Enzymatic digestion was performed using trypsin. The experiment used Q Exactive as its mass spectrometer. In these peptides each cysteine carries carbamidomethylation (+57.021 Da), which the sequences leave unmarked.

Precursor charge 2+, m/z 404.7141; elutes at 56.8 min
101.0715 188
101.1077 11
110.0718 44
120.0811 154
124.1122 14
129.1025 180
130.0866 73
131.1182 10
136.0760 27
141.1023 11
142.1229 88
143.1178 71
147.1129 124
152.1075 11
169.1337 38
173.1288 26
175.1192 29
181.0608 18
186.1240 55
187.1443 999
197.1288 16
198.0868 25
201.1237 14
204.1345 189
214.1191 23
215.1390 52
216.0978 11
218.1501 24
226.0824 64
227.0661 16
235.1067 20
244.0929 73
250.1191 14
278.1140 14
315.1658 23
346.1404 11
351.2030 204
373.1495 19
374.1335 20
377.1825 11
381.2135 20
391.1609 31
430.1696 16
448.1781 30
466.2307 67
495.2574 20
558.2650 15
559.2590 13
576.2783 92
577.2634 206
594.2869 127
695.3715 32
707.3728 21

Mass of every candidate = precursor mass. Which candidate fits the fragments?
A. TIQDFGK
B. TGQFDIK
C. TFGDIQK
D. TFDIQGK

A; TIQDFGK. How many b and y ions does each candidate match? 7 for A, 2 for B, 2 for C and 3 for D.

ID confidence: very high
Peak labels: 101.07 [Q immonium], 101.11 [K immonium], 120.08 [F immonium], 129.10 [y1-H2O], 130.09 [y1-NH3], 147.11 [y1], 186.12 [y2-H2O], 187.14 [a2], 197.13 [b2-H2O], 204.13 [y2], 215.14 [b2], 216.10 [int. QD-CO], 244.09 [int. QD], 351.20 [y3], 391.16 [int. QDF], 466.23 [y4], 576.28 [y5-H2O], 577.26 [y5-NH3], 594.29 [y5], 707.37 [y6]